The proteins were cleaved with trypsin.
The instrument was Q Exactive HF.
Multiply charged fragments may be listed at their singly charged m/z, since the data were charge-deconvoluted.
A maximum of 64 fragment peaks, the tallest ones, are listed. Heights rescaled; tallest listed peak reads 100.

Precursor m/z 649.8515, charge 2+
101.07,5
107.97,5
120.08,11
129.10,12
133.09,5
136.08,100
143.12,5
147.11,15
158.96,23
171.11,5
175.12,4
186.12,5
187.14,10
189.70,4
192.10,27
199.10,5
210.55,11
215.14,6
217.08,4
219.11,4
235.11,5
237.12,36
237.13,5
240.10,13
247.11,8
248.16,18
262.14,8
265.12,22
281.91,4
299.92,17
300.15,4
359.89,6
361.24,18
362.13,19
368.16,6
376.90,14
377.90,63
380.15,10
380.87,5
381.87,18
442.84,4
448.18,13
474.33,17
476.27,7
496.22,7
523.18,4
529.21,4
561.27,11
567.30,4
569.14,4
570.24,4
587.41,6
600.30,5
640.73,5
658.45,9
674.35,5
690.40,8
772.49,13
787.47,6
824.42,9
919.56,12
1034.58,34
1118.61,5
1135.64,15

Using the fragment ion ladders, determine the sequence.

Neutral mass 1297.688 Da (precursor m/z 649.8515, 2+).

From the C-terminus, the y series, with water plus one proton (19.018) as its origin:
y1 147.11: +128.09 = K
y2 248.16: +101.05 = T
y3 361.24: +113.08 = L/I
y4 474.33: +113.09 = L/I
y5 587.41: +113.08 = L/I
y6 658.45: +71.04 = A
y7 772.49: +114.04 = N
y8 919.56: +147.07 = F
y9 1034.58: +115.02 = D
y10 1135.64: +101.06 = T
Spacing between the final y ion and MH+: 163.06 = Y

Beginning at a proton (1.007), read the b ions from the N-terminus:
b2 265.12: +264.11 = a gap (could be T + Y, in either order)
b3 380.15: +115.03 = D

The peptide comes out as YTDFNAIILTK, calculated mass 1297.692 Da. The mass differences alone cannot distinguish L from I.

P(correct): 0.99
What each peak is:
- 120.08: F immonium
- 129.10: y1-H2O
- 136.08: Y immonium
- 147.11: y1
- 187.14: int. LT-CO
- 215.14: int. LT
- 217.08: int. TD
- 237.12: a2
- 247.11: b2-H2O
- 248.16: y2
- 265.12: b2
- 361.24: y3
- 362.13: b3-H2O
- 380.15: b3
- 448.18: int. DFNA
- 474.33: y4
- 587.41: y5
- 658.45: y6
- 772.49: y7
- 919.56: y8
- 1034.58: y9
- 1118.61: y10-NH3
- 1135.64: y10